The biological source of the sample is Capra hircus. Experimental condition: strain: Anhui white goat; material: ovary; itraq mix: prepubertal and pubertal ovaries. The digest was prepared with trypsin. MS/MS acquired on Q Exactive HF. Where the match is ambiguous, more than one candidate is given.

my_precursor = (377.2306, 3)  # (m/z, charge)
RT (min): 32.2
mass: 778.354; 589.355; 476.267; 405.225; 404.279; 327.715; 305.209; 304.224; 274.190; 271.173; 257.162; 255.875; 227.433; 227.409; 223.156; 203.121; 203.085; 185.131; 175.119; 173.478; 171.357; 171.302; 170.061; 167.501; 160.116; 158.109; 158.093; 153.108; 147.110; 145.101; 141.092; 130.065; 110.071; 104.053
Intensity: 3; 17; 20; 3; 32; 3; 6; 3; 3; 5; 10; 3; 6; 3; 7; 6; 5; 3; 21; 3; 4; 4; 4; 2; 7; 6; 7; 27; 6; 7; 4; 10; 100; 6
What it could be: {"[iTRAQ8plex]-VHLAMVR": "99%"}
Modifications: an iTRAQ 8-plex tag on the N-terminus
Error: -3.9 ppm
Intensity explained: 67%
Cleavages seen: 6 of 6
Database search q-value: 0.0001
Measured neutral mass: 1128.670 Da
Order taken from the database: none
Annotated peaks: H immonium 110.071, b1 404.279, y1 175.119, y4 476.267, y5 589.355, y2-NH3 257.162, y1-NH3 158.093, M immonium 104.053, y3²⁺ 203.121, AM internal 203.085, b2²⁺ 271.173, b3²⁺ 327.715, y3 405.225, LA internal 185.131, y2 274.190